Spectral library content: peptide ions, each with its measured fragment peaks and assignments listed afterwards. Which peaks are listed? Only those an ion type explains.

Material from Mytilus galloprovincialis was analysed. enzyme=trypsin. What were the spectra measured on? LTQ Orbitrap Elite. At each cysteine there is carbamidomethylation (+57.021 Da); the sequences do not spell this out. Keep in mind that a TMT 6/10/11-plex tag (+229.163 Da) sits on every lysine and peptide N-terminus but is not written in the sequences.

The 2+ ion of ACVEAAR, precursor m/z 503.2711
689.3499(1000) <b4>
175.1188(912) <y1>
230.1700(609) <cleaved tag>
461.2376(601) <b2>
760.3859(469) <b5>
560.3060(447) <b3>
158.0922(279) <y1-NH3>
317.1937(275) <y3>
705.3324(222) <y6>
301.2072(221) <b1>
273.2125(164) <a1>
661.3539(158) <a4>
229.1295(134) <y2-NH3>
532.3120(126) <a3>
133.0427(118) <immonium C(cam)>
389.1477(112) <CVE internal>
102.0548(102) <immonium E>
112.0868(94) <immonium R-NH3>
300.1671(76) <y3-NH3>
545.3033(75) <y5>
433.2417(66) <a2>
Estimated confidence: high

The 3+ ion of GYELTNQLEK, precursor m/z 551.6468
579.2964(1000) <b3>
692.3810(964) <b4>
505.3182(831) <y2>
230.1695(473) <cleaved tag>
376.2760(448) <y1>
618.4033(313) <y3>
793.4223(312) <b5>
450.2557(266) <b2>
664.3870(244) <a4>
102.0548(232) <immonium E>
422.2607(196) <a2>
101.0708(189) <immonium Q>
136.0761(131) <immonium Y>
Estimated confidence: high

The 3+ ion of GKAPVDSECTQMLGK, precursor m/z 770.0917
546.3813(1000) <y3>
433.2964(977) <y2>
677.4229(893) <y4>
230.1701(884) <cleaved tag>
1026.6313(499) <b6>
376.2756(371) <y1>
906.5278(364) <y6>
805.4830(342) <y5>
788.4524(275) <y5-NH3>
715.4863(270) <b3>
644.4497(263) <b2>
1242.7120(195) <b8>
1282.6262(188) <y9>
1066.5503(169) <y7>
1397.6521(159) <y10>
911.6068(138) <b5>
883.6123(126) <a5>
616.4548(112) <a2>
Estimated confidence: high